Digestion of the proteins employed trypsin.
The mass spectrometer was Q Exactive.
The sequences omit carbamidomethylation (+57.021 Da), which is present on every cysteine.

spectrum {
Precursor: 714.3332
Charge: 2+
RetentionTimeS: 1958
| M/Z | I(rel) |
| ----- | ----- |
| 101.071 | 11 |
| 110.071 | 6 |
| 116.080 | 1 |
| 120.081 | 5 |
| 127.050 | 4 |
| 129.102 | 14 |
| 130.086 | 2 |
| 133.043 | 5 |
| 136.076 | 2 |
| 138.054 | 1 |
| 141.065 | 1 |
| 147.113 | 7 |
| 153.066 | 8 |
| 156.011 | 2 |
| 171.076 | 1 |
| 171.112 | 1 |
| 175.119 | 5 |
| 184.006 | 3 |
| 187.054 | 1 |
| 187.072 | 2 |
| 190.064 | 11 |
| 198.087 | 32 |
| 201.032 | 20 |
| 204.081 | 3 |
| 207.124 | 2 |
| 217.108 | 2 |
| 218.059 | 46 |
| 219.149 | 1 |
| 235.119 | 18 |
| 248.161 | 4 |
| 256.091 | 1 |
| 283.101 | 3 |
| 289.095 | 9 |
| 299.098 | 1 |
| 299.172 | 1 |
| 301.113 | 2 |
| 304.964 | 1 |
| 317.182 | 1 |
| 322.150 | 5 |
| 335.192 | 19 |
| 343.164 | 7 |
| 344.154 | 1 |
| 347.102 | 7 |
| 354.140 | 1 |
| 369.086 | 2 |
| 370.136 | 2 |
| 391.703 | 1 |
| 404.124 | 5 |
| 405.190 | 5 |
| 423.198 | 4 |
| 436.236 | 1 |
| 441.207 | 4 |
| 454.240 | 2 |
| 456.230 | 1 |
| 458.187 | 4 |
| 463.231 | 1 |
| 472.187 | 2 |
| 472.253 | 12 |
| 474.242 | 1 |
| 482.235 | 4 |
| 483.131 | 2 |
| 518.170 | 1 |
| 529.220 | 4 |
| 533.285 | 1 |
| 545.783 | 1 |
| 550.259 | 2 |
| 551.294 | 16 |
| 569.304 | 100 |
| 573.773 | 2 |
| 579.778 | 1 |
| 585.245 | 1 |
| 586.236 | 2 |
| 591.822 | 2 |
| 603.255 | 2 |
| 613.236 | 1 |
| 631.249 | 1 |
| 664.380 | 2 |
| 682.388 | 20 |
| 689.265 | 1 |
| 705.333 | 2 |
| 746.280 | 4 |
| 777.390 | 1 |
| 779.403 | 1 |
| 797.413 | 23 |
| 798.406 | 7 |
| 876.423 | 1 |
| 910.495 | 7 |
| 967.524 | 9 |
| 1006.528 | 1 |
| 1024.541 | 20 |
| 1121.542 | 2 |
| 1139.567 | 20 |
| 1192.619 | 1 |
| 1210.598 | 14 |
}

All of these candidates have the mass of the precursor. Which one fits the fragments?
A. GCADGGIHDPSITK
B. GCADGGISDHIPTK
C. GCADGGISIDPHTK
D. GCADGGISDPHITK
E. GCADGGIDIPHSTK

Answer: E

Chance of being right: 0.99
Peaks accounted for: 110.07: imm. H, 129.10: y1-H2O, 130.09: y1-NH3, 133.04: imm. C(cam), 147.11: y1, 171.11: int GI, 187.07: int AD, 190.06: a2, 207.12: int PH-CO, 218.06: b2, 235.12: int PH, 248.16: y2, 289.10: b3, 301.11: int ADGG, 317.18: y3-H2O, 322.15: int PHS, 335.19: y3, 343.16: int DGGI, 347.10: int CAD, 404.12: b4, 423.20: int PHST, 454.24: y4-H2O, 463.23: int DIPH, 472.25: y4, 518.17: b6, 551.29: y5-H2O, 569.30: y5, 603.26: a7, 613.24: b7-H2O, 631.25: b7, 664.38: y6-H2O, 682.39: y6, 705.33: p-H2O^2+, 746.28: b8, 779.40: y7-H2O, 797.41: y7, 910.50: y8, 967.52: y9, 1006.53: y10-H2O, 1024.54: y10, 1121.54: y11-H2O, 1139.57: y11, 1210.60: y12